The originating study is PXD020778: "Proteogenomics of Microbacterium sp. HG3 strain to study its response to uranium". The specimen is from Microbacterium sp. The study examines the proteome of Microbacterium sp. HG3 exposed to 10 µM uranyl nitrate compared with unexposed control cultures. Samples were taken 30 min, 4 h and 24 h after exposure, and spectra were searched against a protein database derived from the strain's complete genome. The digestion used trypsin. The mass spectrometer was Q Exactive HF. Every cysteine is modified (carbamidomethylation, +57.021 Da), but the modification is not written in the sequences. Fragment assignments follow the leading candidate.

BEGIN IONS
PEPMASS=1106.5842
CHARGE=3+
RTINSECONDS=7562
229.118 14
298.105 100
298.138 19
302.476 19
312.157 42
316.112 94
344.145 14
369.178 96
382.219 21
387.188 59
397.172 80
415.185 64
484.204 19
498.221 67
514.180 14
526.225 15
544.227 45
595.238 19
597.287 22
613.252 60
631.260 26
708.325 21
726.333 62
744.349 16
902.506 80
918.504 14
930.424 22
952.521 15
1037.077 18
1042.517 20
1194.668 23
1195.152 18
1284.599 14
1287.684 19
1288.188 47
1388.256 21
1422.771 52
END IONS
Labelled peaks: 229.118 = int VE, 298.105 = b3-H2O, 316.112 = b3, 344.145 = int DVE, 382.219 = int PQR, 387.188 = a4, 397.172 = b4-H2O, 415.185 = b4, 526.225 = b5-H2O, 544.227 = b5, 613.252 = b6-H2O, 631.260 = b6, 726.333 = b7-H2O, 744.349 = b7, 902.506 = y16 2+, 918.504 = y9, 930.424 = b8, 1037.077 = y19 2+, 1194.668 = y22 2+, 1284.599 = b12-H2O, 1287.684 = y23 2+, 1288.188 = y23 2+ iso1, 1422.771 = y13
Sequence: EADVESLWDSIGLVPQRPFLFTGTVASNLR - 90%
PTMs: none
Formula: C150H233N39O46
Calculated mass: 3316.7092 Da
Mass error: +6.5 ppm
Explained intensity: 70%
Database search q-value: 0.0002
Order taken from the database: E1-D3, D9-I11, G12-V14, P15-R17, P18-F21, T22-R30